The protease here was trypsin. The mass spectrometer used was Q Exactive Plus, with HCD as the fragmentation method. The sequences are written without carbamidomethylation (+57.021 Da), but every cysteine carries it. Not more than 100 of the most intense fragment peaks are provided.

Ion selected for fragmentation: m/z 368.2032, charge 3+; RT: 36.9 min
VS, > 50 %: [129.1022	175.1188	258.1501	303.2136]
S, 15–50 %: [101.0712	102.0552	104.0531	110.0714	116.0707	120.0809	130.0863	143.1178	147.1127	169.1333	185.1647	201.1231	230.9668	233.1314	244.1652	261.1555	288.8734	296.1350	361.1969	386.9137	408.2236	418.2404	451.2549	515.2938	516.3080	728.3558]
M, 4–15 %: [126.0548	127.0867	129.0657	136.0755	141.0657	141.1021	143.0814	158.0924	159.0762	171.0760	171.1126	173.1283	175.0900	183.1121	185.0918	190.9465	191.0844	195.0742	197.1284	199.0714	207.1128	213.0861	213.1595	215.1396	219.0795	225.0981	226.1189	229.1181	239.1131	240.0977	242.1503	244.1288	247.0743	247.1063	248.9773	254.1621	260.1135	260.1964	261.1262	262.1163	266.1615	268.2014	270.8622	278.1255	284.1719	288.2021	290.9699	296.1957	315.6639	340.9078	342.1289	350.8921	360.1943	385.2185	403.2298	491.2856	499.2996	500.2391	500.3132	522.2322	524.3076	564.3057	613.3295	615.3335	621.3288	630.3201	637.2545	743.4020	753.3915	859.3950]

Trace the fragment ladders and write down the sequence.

Precursor m/z = 368.2032, charge = 3+, neutral mass = 1101.588 Da.

y ladder (C-terminus first), start = water + proton (19.018):
y1 175.1188: +156.1010 = R
y2 303.2136: +128.0948 = K
y3 418.2404: +115.0268 = D
y4 515.2938: +97.0534 = P
y5 630.3201: +115.0263 = D
y6 743.4020: +113.0819 = L/I
End of the y ladder to MH+: 359.19 = a gap, not read here

With a proton (1.007) as the starting point, the b ladder from the N-terminus reads:
b2 261.1262: +260.1189 = a mass that would fit L/I + M(+15.99), or P + Y
b3 360.1943: +99.0681 = V

These singly charged ions give only part of the sequence: <260.1189>VLDPDKR. Leu and Ile weigh the same, so both are written L.

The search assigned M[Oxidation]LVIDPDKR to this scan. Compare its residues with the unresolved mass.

- M[Oxidation]L: calculated 260.119, observed 260.1189
Calculated mass 1101.585 Da; observed 1101.588 Da.

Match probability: 99%
What each peak is:
y1: 175.1188
y2: 303.2136
y3: 418.2404
y4: 515.2938
y4++: 258.1501
y5: 630.3201
y5++: 315.6639
y6: 743.4020
b2: 261.1262
b3: 360.1943
y1-NH3: 158.0924
b2-CH4SO: 197.1284
b3-CH4SO: 296.1957
b5-CH4SO: 524.3076
a2: 233.1314
imm M: 104.0531